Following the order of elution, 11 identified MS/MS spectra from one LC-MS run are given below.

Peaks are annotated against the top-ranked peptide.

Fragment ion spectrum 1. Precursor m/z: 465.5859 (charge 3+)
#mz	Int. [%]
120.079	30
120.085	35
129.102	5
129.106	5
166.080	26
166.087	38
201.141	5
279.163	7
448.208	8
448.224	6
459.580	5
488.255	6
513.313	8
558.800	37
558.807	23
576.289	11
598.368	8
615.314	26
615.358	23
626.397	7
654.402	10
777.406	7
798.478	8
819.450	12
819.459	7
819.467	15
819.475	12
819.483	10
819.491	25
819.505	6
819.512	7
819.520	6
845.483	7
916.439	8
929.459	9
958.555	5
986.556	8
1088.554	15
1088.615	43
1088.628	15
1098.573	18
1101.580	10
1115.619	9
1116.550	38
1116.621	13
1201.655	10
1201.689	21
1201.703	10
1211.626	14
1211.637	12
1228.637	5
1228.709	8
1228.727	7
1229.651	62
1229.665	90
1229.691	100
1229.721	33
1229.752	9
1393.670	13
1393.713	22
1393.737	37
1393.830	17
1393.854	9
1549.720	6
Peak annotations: 166.087 -> y1 +F | 279.163 -> y2 +I | 819.475 -> y7 | 448.224 -> b4 | 576.289 -> b5 +Q | 916.439 -> b8 +PSR | 1116.550 -> b10 +SI | 558.800 -> b10²⁺ | 1229.665 -> b11 +I | 615.314 -> b11²⁺ | 1098.573 -> b10-H2O | 1211.637 -> b11-H2O | 1201.655 -> a11 | 459.580 -> prec-H2O³⁺ | 654.402 -> int PSRSII | 120.079 -> imm(F)
ID: KDGFQPSRSIIF
Match probability: 0.90

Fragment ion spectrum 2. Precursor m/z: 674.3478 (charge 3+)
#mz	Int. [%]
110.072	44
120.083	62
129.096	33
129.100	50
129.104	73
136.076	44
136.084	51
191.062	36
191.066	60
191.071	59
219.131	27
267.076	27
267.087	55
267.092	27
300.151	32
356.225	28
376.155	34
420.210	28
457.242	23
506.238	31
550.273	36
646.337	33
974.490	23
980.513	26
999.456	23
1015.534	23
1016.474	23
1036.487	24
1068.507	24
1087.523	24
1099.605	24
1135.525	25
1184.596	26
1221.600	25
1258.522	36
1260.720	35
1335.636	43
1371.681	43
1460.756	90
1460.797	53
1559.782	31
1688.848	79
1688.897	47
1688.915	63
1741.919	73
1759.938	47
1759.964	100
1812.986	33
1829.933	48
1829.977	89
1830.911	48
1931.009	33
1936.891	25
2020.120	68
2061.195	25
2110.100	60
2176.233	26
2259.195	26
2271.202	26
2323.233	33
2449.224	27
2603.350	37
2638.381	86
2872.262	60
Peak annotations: 191.066 -> y2 +GD | 1036.487 -> y10 | 356.225 -> b3 +VKQ | 1260.720 -> b11 | 1460.756 -> b13 +EA | 1688.897 -> b15 +LD | 1759.938 -> b16 +A | 1830.911 -> b17 +A | 1371.681 -> b12-H2O | 1741.919 -> b16-H2O | 1812.986 -> b17-H2O | 300.151 -> int ALD | 120.083 -> imm(F)
ID: VKQIESKTAFQEALDAAGD
Match probability: 0.90

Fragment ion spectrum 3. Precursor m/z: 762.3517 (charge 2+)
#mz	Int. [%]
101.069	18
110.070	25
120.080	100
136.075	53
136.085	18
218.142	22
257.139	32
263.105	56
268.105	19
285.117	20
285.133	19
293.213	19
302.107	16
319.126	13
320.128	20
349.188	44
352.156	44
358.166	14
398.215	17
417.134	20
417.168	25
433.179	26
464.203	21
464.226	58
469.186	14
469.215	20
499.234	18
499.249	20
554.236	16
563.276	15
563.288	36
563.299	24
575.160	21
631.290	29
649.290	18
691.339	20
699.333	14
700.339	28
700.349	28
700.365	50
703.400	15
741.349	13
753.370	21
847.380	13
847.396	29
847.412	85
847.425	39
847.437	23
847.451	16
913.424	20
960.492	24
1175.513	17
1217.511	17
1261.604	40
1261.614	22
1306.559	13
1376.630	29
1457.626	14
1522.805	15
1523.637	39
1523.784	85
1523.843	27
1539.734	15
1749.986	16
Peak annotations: 349.188 -> y3 +MAK | 464.226 -> y4 +D | 563.288 -> y5 +V | 700.349 -> y6 +H | 847.412 -> y7 +F | 960.492 -> y8 +I | 1261.604 -> y11 +GDE | 631.290 -> y11²⁺ | 1376.630 -> y12 +D | 263.105 -> b2 +FD | 320.128 -> b3 +G | 1175.513 -> b10 | 1306.559 -> b11 +M | 302.107 -> b3-H2O | 417.134 -> b4-H2O | 753.370 -> prec-H2O²⁺ | 358.166 -> int DEI | 398.215 -> int IFH | 499.234 -> int FHVD | 110.070 -> imm(H) | 120.080 -> imm(F)
ID: FDGDEIFHVDMAK
Match probability: 0.99

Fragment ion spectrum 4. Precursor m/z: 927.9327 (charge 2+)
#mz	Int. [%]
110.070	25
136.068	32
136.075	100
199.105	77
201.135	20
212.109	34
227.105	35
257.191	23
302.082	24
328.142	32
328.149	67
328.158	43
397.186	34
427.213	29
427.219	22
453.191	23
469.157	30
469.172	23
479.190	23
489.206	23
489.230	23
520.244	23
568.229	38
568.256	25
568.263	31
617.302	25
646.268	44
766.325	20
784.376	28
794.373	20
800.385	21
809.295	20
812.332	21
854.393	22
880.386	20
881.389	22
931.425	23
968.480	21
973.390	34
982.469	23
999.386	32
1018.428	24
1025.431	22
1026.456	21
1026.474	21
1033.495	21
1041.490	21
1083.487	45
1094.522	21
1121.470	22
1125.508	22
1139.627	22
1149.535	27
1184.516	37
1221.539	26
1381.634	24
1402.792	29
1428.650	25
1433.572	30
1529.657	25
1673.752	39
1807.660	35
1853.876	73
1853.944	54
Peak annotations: 812.332 -> y7 | 1026.456 -> y9 +VD | 1125.508 -> y10 +V | 1428.650 -> y13 +TCV | 199.105 -> b2 +TP | 328.149 -> b3 +E | 427.219 -> b4 +V | 854.393 -> b16²⁺ | 227.105 -> y2-H2O | 110.070 -> imm(H)
ID: TPEVTCVVVDVSHEDPE
Match probability: 0.90

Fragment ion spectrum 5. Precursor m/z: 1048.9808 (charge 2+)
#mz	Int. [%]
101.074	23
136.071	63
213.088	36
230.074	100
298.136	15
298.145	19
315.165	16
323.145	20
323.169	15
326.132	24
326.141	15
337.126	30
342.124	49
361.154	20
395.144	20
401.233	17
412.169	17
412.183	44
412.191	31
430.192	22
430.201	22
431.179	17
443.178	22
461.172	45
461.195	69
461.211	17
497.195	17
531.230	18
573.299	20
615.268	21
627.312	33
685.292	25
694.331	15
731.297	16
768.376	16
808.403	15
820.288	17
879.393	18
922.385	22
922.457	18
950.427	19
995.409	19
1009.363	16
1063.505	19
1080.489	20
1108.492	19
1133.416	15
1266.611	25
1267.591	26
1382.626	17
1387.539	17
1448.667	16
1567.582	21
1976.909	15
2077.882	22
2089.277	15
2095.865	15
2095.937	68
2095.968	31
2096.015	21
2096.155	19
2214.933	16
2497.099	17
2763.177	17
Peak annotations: 461.195 -> y4 | 768.376 -> y7 +HGI | 1267.591 -> y11 | 1382.626 -> y12 +D | 230.074 -> b2 +ND | 430.192 -> b4 +LS | 443.178 -> y4-H2O | 879.393 -> y8-NH3 | 326.132 -> b3-NH3 | 412.183 -> b4-H2O | 1448.667 -> b12-H2O | 315.165 -> a3 | 101.074 -> imm(Q)
ID: NDLSVWDYAHQHGIPDET
Match probability: 0.90

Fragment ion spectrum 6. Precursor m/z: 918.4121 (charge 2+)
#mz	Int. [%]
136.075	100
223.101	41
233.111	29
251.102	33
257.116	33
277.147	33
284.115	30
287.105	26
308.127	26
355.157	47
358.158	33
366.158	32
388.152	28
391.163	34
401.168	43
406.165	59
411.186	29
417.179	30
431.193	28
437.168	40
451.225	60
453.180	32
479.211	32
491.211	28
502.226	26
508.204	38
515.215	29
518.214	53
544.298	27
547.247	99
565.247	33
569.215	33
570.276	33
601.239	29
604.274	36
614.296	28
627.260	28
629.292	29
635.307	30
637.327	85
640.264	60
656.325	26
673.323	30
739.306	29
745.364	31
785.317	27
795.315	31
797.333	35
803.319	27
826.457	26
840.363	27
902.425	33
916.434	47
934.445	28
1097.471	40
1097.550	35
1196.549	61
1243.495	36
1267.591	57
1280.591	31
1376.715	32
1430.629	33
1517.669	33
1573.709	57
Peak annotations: 406.165 -> y4 | 569.215 -> y5 +Y | 640.264 -> y6 +A | 739.306 -> y7 +V | 902.425 -> y8 +Y | 502.226 -> b4 | 934.445 -> b8 | 1097.471 -> b9 +Y | 1196.549 -> b10 +V | 1267.591 -> b11 +A | 1430.629 -> b12 +Y | 1517.669 -> b13 +S | 388.152 -> y4-H2O | 355.157 -> b3-H2O | 803.319 -> b7-H2O | 916.434 -> b8-H2O | 308.127 -> int YSG | 437.168 -> int YSGE | 136.075 -> imm(Y)
ID: EKDEDGFLYVAYSGEN
Match probability: 0.90

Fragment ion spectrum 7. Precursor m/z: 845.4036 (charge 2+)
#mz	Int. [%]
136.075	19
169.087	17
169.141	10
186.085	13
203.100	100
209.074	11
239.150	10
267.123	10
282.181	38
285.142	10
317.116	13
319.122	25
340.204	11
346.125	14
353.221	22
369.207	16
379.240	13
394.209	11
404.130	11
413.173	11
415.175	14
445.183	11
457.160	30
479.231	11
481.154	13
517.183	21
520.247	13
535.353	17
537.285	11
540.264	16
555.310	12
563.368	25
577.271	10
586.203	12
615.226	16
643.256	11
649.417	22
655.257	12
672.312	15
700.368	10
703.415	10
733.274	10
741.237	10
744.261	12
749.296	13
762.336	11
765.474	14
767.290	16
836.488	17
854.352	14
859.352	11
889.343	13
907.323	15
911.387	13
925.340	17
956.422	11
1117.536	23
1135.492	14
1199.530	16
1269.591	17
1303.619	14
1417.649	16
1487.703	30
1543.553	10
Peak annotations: 203.100 -> y2 +PS | 555.310 -> y6 | 765.474 -> y8 +PL | 836.488 -> y9 +A | 346.125 -> b3 +ESE | 767.290 -> b6 +EEY | 925.340 -> b8 +SA | 1135.492 -> b10 +PL | 1303.619 -> b12 +PA | 1487.703 -> b14 +LA | 369.207 -> y4-H2O | 537.285 -> y6-H2O | 457.160 -> b4-H2O | 586.203 -> b5-H2O | 749.296 -> b6-H2O | 907.323 -> b8-H2O | 282.181 -> int APL | 353.221 -> int PALA | 379.240 -> int APLP | 136.075 -> imm(Y)
ID: ESEEEYSAPLPALAPS
Match probability: 0.90

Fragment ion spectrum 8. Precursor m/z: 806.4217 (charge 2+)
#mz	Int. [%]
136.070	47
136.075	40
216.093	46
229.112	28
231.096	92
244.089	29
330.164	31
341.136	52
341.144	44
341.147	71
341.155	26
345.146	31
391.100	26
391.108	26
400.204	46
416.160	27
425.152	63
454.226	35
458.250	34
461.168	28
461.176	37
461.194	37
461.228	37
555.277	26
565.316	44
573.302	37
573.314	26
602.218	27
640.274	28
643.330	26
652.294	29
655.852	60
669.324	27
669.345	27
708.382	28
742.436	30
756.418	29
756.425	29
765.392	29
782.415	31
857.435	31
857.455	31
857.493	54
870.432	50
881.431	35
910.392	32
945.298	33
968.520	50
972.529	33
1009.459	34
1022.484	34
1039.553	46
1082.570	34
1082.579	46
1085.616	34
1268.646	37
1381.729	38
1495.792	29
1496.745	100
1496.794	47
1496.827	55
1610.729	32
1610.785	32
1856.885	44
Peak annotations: 231.096 -> y2 +DP | 573.314 -> y5 +KTI | 972.529 -> y9 | 1085.616 -> y10 +I | 640.274 -> b6 | 1268.646 -> b12 | 1381.729 -> b13 +I | 1496.745 -> b14 +D | 655.852 -> y12-H2O²⁺ | 1022.484 -> b10-NH3
ID: ADPDQITNIAKTIDP
Match probability: 0.90

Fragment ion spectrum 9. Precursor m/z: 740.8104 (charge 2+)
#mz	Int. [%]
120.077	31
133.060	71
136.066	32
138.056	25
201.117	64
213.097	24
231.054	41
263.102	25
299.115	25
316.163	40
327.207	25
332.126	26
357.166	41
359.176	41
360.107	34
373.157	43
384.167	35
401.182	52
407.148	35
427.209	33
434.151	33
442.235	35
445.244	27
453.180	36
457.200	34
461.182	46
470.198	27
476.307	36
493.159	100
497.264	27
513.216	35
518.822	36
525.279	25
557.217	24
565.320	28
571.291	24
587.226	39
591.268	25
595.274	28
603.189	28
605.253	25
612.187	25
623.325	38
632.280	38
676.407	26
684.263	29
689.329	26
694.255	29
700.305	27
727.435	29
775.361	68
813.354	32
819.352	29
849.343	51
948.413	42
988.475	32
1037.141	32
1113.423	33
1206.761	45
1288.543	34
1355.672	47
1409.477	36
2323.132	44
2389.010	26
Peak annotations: 133.060 -> y1 +N | 434.151 -> y4 +DGE | 632.280 -> y6 +VV | 988.475 -> y10 | 231.054 -> b2 +DD | 493.159 -> b4 +FD | 849.343 -> b8 | 948.413 -> b9 +V | 360.107 -> b3-H2O
ID: DDFDLGDAVVDGEN
Match probability: 0.90

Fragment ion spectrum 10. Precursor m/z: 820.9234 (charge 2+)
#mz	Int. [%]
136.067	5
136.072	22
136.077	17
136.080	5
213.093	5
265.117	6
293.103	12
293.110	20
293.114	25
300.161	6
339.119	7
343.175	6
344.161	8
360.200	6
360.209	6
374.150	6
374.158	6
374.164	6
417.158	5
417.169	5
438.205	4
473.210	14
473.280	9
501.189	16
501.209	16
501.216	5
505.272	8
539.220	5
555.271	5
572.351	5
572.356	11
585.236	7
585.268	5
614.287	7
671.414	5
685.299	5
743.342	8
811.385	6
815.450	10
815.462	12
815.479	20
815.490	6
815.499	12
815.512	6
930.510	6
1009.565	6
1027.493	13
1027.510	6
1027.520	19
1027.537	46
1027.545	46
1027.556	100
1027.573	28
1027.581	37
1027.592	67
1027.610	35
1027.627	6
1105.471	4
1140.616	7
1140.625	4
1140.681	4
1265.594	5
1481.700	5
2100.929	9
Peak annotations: 360.200 -> y3 +NAR | 473.280 -> y4 +I | 572.351 -> y5 +V | 671.414 -> y6 +V | 815.479 -> y8 +GS | 930.510 -> y9 +D | 1027.556 -> y10 +P | 1140.625 -> y11 +L | 501.189 -> b4 | 614.287 -> b5 +L | 343.175 -> y3-NH3 | 1009.565 -> y10-H2O | 505.272 -> y10-H2O²⁺ | 344.161 -> a3 | 473.210 -> a4 | 555.271 -> int PDGSVV | 136.077 -> imm(Y)
ID: (-17.03)-QPYELPDGSVVINAR
Match probability: 0.99

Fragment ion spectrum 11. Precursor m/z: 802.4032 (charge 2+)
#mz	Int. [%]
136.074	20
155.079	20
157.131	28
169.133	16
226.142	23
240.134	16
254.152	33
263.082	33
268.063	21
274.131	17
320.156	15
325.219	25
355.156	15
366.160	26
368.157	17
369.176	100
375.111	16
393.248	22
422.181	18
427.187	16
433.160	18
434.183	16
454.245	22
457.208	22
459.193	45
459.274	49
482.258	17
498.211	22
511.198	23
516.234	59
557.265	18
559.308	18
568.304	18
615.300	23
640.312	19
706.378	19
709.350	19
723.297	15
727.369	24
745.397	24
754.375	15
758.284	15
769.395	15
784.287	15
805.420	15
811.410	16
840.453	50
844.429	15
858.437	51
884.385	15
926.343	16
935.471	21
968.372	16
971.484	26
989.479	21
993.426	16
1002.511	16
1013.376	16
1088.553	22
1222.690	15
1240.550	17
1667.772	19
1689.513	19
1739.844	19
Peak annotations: 263.082 -> y2 +DE | 459.193 -> y4 +PV | 516.234 -> y5 +G | 615.300 -> y6 +V | 557.265 -> b6 | 745.397 -> b8 +TS | 858.437 -> b9 +L | 989.479 -> b10 +M | 1088.553 -> b11 +V | 498.211 -> y5-H2O | 482.258 -> b5-H2O | 640.312 -> b7-H2O | 727.369 -> b8-H2O | 840.453 -> b9-H2O | 971.484 -> b10-H2O | 157.131 -> a2 | 369.176 -> int GPVD
ID: AIVDTGTSLMVGPVDE
Match probability: 0.90

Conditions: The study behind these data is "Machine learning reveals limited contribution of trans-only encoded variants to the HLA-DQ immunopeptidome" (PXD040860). Source species: Homo sapiens. The sample: run type: fraction series; strain: IHW09075; material: HLA-homozygous B lymphoblastoid cells; medium: RPMI with 15% fetal bovine serum and sodium pyruvate; extract: HLA-DQ-bound peptides (SPVL3 antibody affinity eluate); fraction: RP-HPLC fraction 22. The analysis was done without digesting the sample with a protease. Note that the instrument was TripleTOF 5600.